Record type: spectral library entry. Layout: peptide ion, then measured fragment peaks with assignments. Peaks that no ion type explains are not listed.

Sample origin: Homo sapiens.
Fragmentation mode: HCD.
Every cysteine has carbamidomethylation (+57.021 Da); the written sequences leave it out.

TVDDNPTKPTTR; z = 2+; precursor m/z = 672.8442
173.130 60 a2
175.121 5 y1
199.109 2 internal PT
201.124 19 b2
231.063 3 internal DD
316.153 5 b3
327.205 19 internal PTK
345.108 4 internal DDN
456.261 3 y4-H2O
457.243 4 y4-NH3
457.761 3 y8++
474.270 100 y4
602.368 11 y5
703.419 11 y6
800.468 67 y7
897.486 5 y8-NH3
914.501 19 y8
1029.546 8 y9
1127.536 11 y10-NH3
1144.566 19 y10
Confidence: confident, 99%

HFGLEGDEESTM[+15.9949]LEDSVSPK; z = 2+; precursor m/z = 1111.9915
110.071 100 imm(H)
129.102 25 y1-H2O
130.086 10 y1-NH3
147.113 24 y1
157.097 7 internal SP-CO
185.092 10 internal SP
203.066 4 internal DS
226.155 15 y2-H2O
244.165 92 y2
257.139 67 a2
259.093 4 internal EE
285.135 82 b2
302.096 4 internal EGD
313.187 4 y3-H2O
324.146 17 b3-H2O
331.197 60 y3
342.156 10 b3
427.245 14 a4
430.268 6 y4
455.239 15 b4
517.297 22 y5
584.283 14 b5
615.292 4 y6-NH3
632.325 12 y6
756.329 15 b7
761.372 5 y7
874.452 6 y8
957.485 6 y9-CH4SO
1014.415 12 b9
1083.430 6 b10-H2O
1101.454 5 b10
Confidence: confident, 99%

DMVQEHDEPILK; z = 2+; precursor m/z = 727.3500
110.071 5 imm(H)
129.103 25 y1-H2O
130.086 17 y1-NH3
147.113 35 y1
200.140 12 internal VQ-CO
211.144 6 internal PI
219.080 26 a2
228.135 100 internal VQ
242.186 5 y2-H2O
247.075 43 b2
258.109 4 internal QE
260.197 30 y2
346.143 10 b3
470.336 35 y4
541.213 6 b9++
545.780 5 y9-H2O++
546.278 17 y9-NH3++
554.791 5 y9++
581.366 5 y5-H2O
599.375 10 y5
604.322 10 y10++
669.836 11 y11++
714.401 13 y6
718.851 5 parent-NH3++
740.300 4 b6
851.458 25 y7
855.334 13 b7
962.495 5 y8-H2O
980.505 25 y8
984.372 29 b8
1091.535 14 y9-NH3
1108.571 6 y9
1194.507 19 b10
1207.624 11 y10
1307.588 6 b11
Confidence: confident, 99%

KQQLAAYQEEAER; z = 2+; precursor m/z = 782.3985
136.077 8 imm(Y)
175.120 9 y1
239.151 22 b2-H2O
240.100 7 internal QE-H2O
240.135 19 b2-NH3
257.126 8 internal QQ
257.162 11 b2
258.111 6 internal QE
367.211 7 b3-H2O
375.202 9 y3
385.223 19 b3
481.280 5 b4-NH3
498.305 9 b4
569.342 10 b5
633.292 6 y5
709.344 21 y12-H2O++
761.348 26 y6
773.380 19 parent-H2O++
773.887 49 parent-NH3++
924.409 54 y7
995.446 74 y8
1066.485 100 y9
1179.566 58 y10
1290.609 19 y11-NH3
1307.629 82 y11
1435.694 25 y12
Confidence: confident, 99%

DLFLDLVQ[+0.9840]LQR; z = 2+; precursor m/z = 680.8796
120.081 75 imm(F)
175.119 15 y1
201.123 4 a2
211.108 3 b2-H2O
229.118 13 b2
233.165 5 internal LF-CO
261.160 4 internal LF
286.151 2 y2-NH3
303.178 17 y2
342.202 2 internal LDL
348.192 12 a3
358.176 2 b3-H2O
376.187 100 b3
416.262 20 y3
461.276 1 a4
489.271 27 b4
493.290 1 y8++
527.295 2 y4-H2O
528.281 2 y4-NH3
545.305 59 y4
566.825 2 y9++
586.288 5 b5-H2O
604.298 28 b5
627.345 2 y5-NH3
644.373 47 y5
689.384 1 a6
717.382 20 b6
757.457 24 y6
816.450 9 b7
854.474 2 y7-H2O
872.484 71 y7
945.501 2 b8
967.556 2 y8-H2O
985.568 37 y8
1132.641 3 y9
Confidence: confident, 99%